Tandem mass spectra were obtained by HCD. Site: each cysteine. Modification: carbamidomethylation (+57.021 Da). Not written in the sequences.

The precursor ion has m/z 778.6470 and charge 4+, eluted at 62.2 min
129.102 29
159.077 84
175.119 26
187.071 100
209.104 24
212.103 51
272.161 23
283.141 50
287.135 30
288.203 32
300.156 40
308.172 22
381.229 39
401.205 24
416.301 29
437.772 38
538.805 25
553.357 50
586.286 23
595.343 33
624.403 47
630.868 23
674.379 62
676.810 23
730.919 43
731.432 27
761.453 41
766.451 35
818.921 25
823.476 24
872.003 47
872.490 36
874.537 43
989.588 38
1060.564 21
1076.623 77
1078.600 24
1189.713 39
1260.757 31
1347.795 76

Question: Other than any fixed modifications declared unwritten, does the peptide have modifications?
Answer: Yes, the peptide bears oxidation on M13.

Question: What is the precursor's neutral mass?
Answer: 3110.559 Da; that is (m/z − 1.00728) times 4.

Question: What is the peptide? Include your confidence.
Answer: DALTNAVAHVDDM[Oxidation]PNALSALSDLHAHKLR
Match confidence: almost certain

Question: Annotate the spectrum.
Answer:
- y1, 175.12
- y2, 288.20
- y3, 416.30
- y4, 553.36
- y5, 624.40
- y6, 761.45
- y6^2, 381.23
- y7, 874.54
- y7^2, 437.77
- y9^2, 538.81
- y10^2, 595.34
- y11^2, 630.87
- y12^2, 674.38
- y13^2, 730.92
- y14^2, 766.45
- b2, 187.07
- b3, 300.16
- b4, 401.21
- b6, 586.29
- a2, 159.08
- a3, 272.16
- AH internal, 209.10
- PN internal, 212.10
- PNA internal, 283.14
- TNA internal, 287.14
- VAH internal, 308.17